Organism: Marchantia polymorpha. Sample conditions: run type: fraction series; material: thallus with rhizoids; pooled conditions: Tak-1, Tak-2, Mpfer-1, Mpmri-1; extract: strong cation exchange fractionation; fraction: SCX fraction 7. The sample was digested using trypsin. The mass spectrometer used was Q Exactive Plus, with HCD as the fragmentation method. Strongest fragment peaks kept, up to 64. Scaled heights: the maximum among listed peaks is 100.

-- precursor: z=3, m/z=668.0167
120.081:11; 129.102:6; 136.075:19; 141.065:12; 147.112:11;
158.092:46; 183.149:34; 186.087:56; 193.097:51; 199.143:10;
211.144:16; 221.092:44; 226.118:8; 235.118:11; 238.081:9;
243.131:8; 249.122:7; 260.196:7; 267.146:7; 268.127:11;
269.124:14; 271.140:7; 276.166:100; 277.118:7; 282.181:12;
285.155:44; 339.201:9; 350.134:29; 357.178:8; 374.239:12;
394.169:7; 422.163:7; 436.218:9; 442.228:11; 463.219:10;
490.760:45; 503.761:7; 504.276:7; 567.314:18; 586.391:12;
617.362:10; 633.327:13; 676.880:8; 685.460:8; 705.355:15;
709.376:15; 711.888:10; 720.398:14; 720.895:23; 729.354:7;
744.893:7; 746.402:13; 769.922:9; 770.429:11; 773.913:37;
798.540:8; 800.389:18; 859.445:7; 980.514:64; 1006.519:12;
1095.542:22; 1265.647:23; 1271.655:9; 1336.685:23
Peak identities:
m/z 276.166: y2
m/z 980.514: y8
m/z 186.087: b2
m/z 158.092: a2
m/z 490.760: y8++
m/z 285.155: b3
m/z 773.913: y14++
m/z 183.149: PI-CO internal
m/z 1336.685: y12
m/z 1265.647: y11
m/z 1095.542: y9
m/z 567.314: PIAGID internal
m/z 211.144: PI internal
m/z 705.355: PHEIID internal
m/z 269.124: GNP internal
m/z 633.327: y11++
m/z 746.402: y6
m/z 282.181: PIA internal
m/z 235.118: PH internal
m/z 268.127: b3-NH3
m/z 617.362: y5
m/z 339.201: PIAG internal
m/z 243.131: EI internal
m/z 357.178: AGID internal
m/z 859.445: y16++
m/z 267.146: b3-H2O
m/z 271.140: VGN internal
m/z 504.276: y4
Peptide call: NAVGNPIAGIDPHEIIDTR - almost certain
PTMs: none | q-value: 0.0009 | Protein: Ferredoxin--nitrite reductase, chloroplastic (Mp_3g24720, A0AAF6B4F9) | Organism: Marchantia polymorpha